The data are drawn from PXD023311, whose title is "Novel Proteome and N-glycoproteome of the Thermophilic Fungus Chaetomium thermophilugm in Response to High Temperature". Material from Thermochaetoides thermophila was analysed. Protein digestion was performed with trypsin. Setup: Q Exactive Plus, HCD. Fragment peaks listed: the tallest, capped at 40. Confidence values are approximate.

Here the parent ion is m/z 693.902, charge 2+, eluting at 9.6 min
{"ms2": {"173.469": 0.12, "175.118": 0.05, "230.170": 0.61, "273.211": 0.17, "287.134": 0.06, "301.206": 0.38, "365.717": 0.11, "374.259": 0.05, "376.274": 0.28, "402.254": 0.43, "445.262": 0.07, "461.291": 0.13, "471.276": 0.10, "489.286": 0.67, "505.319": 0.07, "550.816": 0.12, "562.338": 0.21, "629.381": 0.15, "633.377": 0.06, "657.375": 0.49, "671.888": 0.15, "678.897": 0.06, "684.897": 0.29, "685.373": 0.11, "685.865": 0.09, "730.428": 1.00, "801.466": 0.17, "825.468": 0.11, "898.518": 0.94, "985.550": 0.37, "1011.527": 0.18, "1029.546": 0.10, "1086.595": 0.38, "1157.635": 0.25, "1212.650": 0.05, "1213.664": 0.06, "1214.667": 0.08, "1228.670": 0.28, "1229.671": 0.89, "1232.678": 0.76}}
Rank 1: (tmt)-ATSPAPAGEK(tmt), 99%
PTMs: a TMT 6/10/11-plex tag on the N-terminus and a TMT 6/10/11-plex tag on K10
Formula: C55[13C]8H105N13[15N]2O19
Calculated monoisotopic mass: 1385.7920 Da
Matched intensity: 69%
Bonds covered: 9 of 9
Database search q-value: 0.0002
Source protein: Uncharacterized protein (CTHT_0056870, G0SCD9)
Order not fixed by the main ion series: none
Peak labels: 376.274 y_1, 505.319 y_2, 562.338 y_3, 633.377 y_4, 730.428 y_5, 365.717 y_5^2+, 801.466 y_6, 898.518 y_7, 985.550 y_8, 1086.595 y_9, 301.206 b_1, 402.254 b_2, 489.286 b_3, 657.375 b_5, 825.468 b_7, 1011.527 b_9, 471.276 b_3-H2O, 273.211 a_1, 374.259 a_2, 461.291 a_3, 629.381 a_5, 684.897 p-H2O^2+, 230.170 intact tag